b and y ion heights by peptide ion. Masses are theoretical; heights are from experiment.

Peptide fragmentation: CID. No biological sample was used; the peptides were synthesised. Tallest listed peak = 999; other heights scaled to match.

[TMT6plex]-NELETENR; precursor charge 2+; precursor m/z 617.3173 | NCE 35
(175.119,10) = y1
(289.162,639) = y2
(324.651,10) = y5++
(344.213,90) = b1
(381.193,10) = y6++
(418.204,20) = y3
(445.714,80) = y7++
(473.256,350) = b2
(519.252,549) = y4
(586.340,430) = b3
(648.295,80) = y5
(715.382,749) = b4
(761.379,290) = y6
(816.430,190) = b5
(890.421,130) = y7
(945.473,999) = b6
(1059.516,220) = b7

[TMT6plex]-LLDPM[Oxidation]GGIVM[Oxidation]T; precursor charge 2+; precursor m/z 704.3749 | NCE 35
(267.101,229) = y2
(343.254,66) = b1
(366.169,295) = y3
(456.338,147) = b2
(479.253,33) = y4
(536.275,49) = y5
(571.365,983) = b3
(593.296,147) = y6
(668.418,98) = b4
(740.332,16) = y7
(815.453,82) = b5
(837.384,180) = y8
(872.475,49) = b6
(929.496,115) = b7
(952.411,131) = y9
(1042.580,753) = b8
(1065.495,33) = y10
(1141.649,999) = b9

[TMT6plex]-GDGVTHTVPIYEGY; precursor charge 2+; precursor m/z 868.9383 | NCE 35
(402.219,40) = b2
(449.235,40) = b7++
(498.769,80) = b8++
(531.209,60) = y4
(547.296,30) = b9++
(558.308,40) = b4
(590.288,30) = y10++
(603.838,130) = b10++
(659.356,60) = b5
(685.369,120) = b11++
(741.345,879) = y6
(749.891,270) = b12++
(778.401,180) = b13++
(796.415,80) = b6
(840.414,60) = y7
(897.463,130) = b7
(941.461,10) = y8
(996.531,999) = b8
(1078.520,20) = y9
(1179.568,20) = y10
(1206.668,70) = b10
(1335.658,30) = y12

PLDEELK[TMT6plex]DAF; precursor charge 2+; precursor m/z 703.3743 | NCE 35
(211.144,20) = b2
(326.171,210) = b3
(455.214,110) = b4
(527.803,679) = b7++
(540.792,10) = y7++
(584.256,190) = b5
(585.316,689) = b8++
(598.306,60) = y8++
(620.835,999) = b9++
(654.848,30) = y9++
(697.340,20) = b6
(709.408,220) = y4
(822.492,270) = y5
(951.535,170) = y6
(1054.598,50) = b7
(1080.578,90) = y7
(1169.625,10) = b8
(1195.604,220) = y8
(1308.688,10) = y9

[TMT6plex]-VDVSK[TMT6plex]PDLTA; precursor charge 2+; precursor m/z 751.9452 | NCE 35
(329.239,30) = b1
(444.266,130) = b2
(480.782,30) = y7++
(494.316,100) = b5++
(516.266,20) = y5
(543.334,80) = b3
(600.355,999) = b7++
(630.366,20) = b4
(656.897,140) = b8++
(707.421,100) = b9++
(873.524,20) = y6
(960.556,40) = y7
(987.624,30) = b5
(1059.625,80) = y8
(1174.652,30) = y9

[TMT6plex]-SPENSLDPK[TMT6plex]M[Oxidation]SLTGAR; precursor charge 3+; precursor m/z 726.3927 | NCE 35
(317.202,38) = b1
(543.298,19) = b3
(603.347,999) = y9++
(604.341,192) = y6
(817.940,19) = y13++
(930.988,58) = y15++
(972.484,711) = b7
(1002.030,19) = b15++

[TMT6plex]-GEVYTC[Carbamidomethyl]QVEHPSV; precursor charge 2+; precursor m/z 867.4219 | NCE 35
(302.171,70) = y3
(416.234,60) = b2
(439.230,40) = y4
(515.303,70) = b3
(568.273,30) = y5
(610.274,10) = y10++
(667.341,30) = y6
(678.366,110) = b4
(716.840,999) = b10++
(765.366,90) = b11++
(779.414,120) = b5
(795.400,40) = y7
(808.882,240) = b12++
(939.444,60) = b6
(955.430,30) = y8
(1056.478,20) = y9
(1067.503,140) = b7
(1166.571,230) = b8
(1219.541,20) = y10
(1295.614,609) = b9
(1318.610,20) = y11
(1432.673,190) = b10

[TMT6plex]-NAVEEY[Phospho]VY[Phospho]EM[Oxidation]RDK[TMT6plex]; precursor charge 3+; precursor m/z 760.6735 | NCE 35
(246.155,11) = y2++
(324.206,111) = y3++
(344.213,266) = b1
(376.276,999) = y1
(397.723,266) = y4++
(415.250,311) = b2
(462.245,78) = y5++
(491.303,189) = y2
(514.319,422) = b3
(583.759,122) = y6++
(633.294,155) = y7++
(643.361,455) = b4
(647.404,133) = y3
(754.808,78) = y8++
(772.404,300) = b5
(794.439,100) = y4
(819.330,100) = y9++
(883.851,78) = y10++
(895.359,155) = b11++
(923.482,33) = y5
(933.385,178) = y11++
(952.872,600) = b12++
(968.904,266) = y12++
(1015.434,289) = b6
(1114.502,144) = b7
(1166.511,22) = y6
(1265.580,22) = y7
(1357.532,55) = b8
(1486.574,167) = b9

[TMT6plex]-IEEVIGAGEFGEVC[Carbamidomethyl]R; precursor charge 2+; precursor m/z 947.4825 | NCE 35
(343.254,222) = b1
(434.218,111) = y3
(472.297,444) = b2
(601.339,888) = b3
(700.408,999) = b4
(767.350,444) = y6
(813.492,777) = b5
(870.513,444) = b6
(896.393,111) = y7
(953.415,111) = y8
(998.572,111) = b8
(1024.452,222) = y9
(1081.473,888) = y10
(1127.615,333) = b9
(1194.557,555) = y11
(1293.626,333) = y12
(1422.668,222) = y13
(1551.711,222) = y14

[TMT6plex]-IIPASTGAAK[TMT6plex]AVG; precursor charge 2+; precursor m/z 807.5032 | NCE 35
(343.254,270) = b1
(456.338,390) = b2
(579.838,10) = y11++
(603.403,40) = y4
(624.428,30) = b4
(636.380,20) = y12++
(674.440,40) = y5
(684.934,210) = b10++
(711.460,30) = b5
(720.453,280) = b11++
(745.477,30) = y6
(769.987,330) = b12++
(869.529,10) = b7
(903.546,50) = y8
(940.567,20) = b8
(990.578,60) = y9
(1011.604,30) = b9
(1061.615,30) = y10
(1158.668,999) = y11
(1271.752,190) = y12